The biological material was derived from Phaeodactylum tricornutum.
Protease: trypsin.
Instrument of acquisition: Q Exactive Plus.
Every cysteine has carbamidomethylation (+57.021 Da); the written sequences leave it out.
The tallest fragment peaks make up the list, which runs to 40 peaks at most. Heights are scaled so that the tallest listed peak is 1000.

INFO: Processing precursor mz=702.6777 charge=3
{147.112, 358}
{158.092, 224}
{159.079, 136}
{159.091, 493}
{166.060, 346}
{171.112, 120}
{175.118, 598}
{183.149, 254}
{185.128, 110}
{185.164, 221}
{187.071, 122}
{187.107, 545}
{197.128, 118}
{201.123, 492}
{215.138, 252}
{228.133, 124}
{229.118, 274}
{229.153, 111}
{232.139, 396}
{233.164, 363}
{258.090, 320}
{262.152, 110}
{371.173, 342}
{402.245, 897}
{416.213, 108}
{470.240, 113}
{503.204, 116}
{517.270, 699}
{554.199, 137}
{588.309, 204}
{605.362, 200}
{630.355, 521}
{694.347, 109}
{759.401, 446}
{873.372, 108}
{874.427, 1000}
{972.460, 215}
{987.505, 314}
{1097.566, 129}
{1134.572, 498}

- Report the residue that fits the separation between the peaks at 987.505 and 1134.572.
  The interval measures 147.067 and matches phenylalanine (F), residue mass 147.068.

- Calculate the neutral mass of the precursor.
  2105.011 Da, which is the difference m/z − 1.00728 multiplied by 3.

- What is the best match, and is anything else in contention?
  ASENTPCIVFIDEIDAVGR (99%)

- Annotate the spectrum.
  y1 +R at 175.118 | y2 +G at 232.139 | y4 +AV at 402.245 | y5 +D at 517.270 | y6 +I at 630.355 | y7 +E at 759.401 | y8 +D at 874.427 | y9 +I at 987.505 | y10 +F at 1134.572 | b2 +AS at 159.079 | b5 +ENT at 503.204 | b8 +PCI at 873.372 | b9 +V at 972.460 | y1-NH3 at 158.092 | internal AV at 171.112 | internal DA at 187.071 | internal ID-CO at 201.123 | internal AVG at 228.133 | internal ID at 229.118 | internal PC at 258.090 | internal PCI at 371.173 | internal PCIV at 470.240

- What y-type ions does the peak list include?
  y1, y2, y4, y5, y6, y7, y8, y9 and y10.

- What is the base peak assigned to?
  m/z 874.427 is labelled y8, which refers to the last 8 residues (DEIDAVGR), charge 1+.